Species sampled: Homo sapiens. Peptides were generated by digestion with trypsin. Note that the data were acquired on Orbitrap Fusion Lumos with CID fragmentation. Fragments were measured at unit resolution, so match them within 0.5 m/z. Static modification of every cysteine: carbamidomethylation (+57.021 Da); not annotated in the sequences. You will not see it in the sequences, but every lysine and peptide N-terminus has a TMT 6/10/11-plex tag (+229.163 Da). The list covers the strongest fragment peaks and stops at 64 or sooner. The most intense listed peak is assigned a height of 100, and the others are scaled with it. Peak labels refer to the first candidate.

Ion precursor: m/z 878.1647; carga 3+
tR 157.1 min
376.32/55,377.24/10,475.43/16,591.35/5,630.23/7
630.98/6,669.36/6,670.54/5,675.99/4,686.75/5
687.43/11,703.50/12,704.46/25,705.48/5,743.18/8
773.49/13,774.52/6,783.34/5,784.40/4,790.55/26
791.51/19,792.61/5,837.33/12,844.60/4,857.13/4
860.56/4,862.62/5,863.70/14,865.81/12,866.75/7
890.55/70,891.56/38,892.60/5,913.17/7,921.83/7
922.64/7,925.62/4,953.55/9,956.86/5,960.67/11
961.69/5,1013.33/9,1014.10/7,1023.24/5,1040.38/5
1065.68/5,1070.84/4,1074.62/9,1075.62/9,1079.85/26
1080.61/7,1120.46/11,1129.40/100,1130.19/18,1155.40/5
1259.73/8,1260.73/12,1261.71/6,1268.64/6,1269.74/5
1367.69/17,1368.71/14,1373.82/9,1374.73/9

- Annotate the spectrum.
  376.32 [y1]; 475.43 [y2]; 703.50 [y4]; 790.55 [y5]; 960.67 [y7]; 1074.62 [y8]; 1259.73 [y10]; 591.35 [b3]; 704.46 [b4]; 890.55 [b6]; 1260.73 [b9]; 1373.82 [b10]; 837.33 [b13^2]; 865.81 [b14^2]; 1023.24 [b17^2]; 1079.85 [b18^2]; 1129.40 [b19^2]; 773.49 [b5-H2O or y5-NH3]; 377.24 [y1 13C]; 705.48 [b4 13C]; 891.56 [b6 13C]; 961.69 [y7 13C]; 1261.71 [b9 13C]; 1374.73 [b10 13C]

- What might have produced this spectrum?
  DVFLSVPCILGQNGISDLVK (99%)